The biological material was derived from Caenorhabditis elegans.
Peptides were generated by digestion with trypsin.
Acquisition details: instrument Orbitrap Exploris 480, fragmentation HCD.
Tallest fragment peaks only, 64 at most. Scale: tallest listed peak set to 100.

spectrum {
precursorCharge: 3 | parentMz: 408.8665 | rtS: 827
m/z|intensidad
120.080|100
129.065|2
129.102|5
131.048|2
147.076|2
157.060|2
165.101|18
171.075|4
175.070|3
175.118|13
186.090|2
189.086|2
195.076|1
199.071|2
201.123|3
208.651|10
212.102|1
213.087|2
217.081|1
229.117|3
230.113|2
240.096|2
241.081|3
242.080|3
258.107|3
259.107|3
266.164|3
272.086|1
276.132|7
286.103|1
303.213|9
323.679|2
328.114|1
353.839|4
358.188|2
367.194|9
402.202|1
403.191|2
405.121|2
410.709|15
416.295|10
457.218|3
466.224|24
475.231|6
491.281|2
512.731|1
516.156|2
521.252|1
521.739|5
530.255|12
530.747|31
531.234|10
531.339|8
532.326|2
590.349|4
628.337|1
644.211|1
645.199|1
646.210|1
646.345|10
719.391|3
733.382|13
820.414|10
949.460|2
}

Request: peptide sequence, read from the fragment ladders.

The 3+ precursor ion, m/z 408.8665, has neutral mass 1223.578 Da.

y ions in order from the C-terminus, measured from water plus a proton (19.018):
y1 175.118: +156.100 = R
y2 303.213: +128.095 = K
y3 416.295: +113.082 = L/I
y5 646.345: +230.050 = maybe D + D
y6 733.382: +87.037 = S
y7 820.414: +87.032 = S
y8 949.460: +129.046 = E
Between the last y ion and the whole peptide (MH+): 275.12 = a gap that fits F + Q, or K + M(+15.99) (order open)

Reading, N- to C-terminus: (275.12 Da)ESS(230.050 Da)LKR (unresolved stretches are given as masses). L stands for leucine or isoleucine, which have the same mass.

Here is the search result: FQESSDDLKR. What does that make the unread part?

Gap 275.12 -> FQ (275.127)
Gap 230.050 -> DD (230.054)
The whole peptide comes to 1223.578 Da, against 1223.578 measured.

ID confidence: very high
Assigned peaks:
| m/z | ion |
|---|---|
| 120.080 | immonium F |
| 147.076 | int SS-CO |
| 157.060 | int SS-H2O |
| 175.070 | int SS |
| 175.118 | y_1 |
| 189.086 | int ES-CO |
| 199.071 | int ES-H2O |
| 201.123 | int DL-CO |
| 208.651 | y_3 2+ |
| 217.081 | int ES |
| 229.117 | int DL |
| 230.113 | int QE-CO |
| 240.096 | int QE-H2O |
| 258.107 | int QE |
| 259.107 | b_2-NH3 |
| 266.164 | y_4 2+ |
| 276.132 | b_2 |
| 303.213 | y_2 |
| 323.679 | y_5 2+ |
| 358.188 | y_6-H2O 2+ |
| 367.194 | y_6 2+ |
| 402.202 | y_7-NH3 2+ |
| 403.191 | parent-NH3 3+ |
| 405.121 | int SSDD |
| 410.709 | y_7 2+ |
| 416.295 | y_3 |
| 466.224 | y_8-H2O 2+ |
| 475.231 | y_8 2+ |
| 530.255 | y_9-H2O 2+ |
| 530.747 | y_9-NH3 2+ |
| 628.337 | y_5-H2O |
| 646.345 | y_5 |
| 733.382 | y_6 |
| 820.414 | y_7 |
| 949.460 | y_8 |